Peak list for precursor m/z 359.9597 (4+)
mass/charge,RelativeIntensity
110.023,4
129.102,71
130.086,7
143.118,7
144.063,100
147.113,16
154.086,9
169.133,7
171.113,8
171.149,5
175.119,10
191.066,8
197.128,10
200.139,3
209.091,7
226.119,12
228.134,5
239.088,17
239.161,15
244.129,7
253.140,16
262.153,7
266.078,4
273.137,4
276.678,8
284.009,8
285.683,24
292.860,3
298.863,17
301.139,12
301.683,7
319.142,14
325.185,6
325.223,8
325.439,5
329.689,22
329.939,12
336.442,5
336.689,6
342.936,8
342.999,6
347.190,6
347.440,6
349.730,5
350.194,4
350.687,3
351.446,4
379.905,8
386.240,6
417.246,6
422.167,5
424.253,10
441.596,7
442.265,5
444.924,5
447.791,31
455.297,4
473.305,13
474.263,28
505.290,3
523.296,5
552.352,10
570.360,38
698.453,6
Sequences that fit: {"NGQDKPVKPPTKK": 0.99}
PTMs: none; Matched intensity: 38%; Protein match: Calpastatin (CAST, P20810); Organism: Homo sapiens; Measured neutral mass: 1435.810 Da; Stretches of unproven order: G2-Q3, D4-K5, P6-V7, P10-K12
Annotated peaks:
147.11 y1
473.31 y4
570.36 y5
285.68 y5^2
698.45 y6
349.73 y6^2
447.79 y8^2
298.86 y8^3
379.91 y10^3
441.60 y12^3
129.10 y1-H2O
130.09 y1-NH3
455.30 y4-H2O
552.35 y5-H2O
276.68 y5-H2O^2
325.22 int. KPV
424.25 int. KPPT

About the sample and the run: The biological source of the sample is Homo sapiens. Ion dissociation was performed by HCD.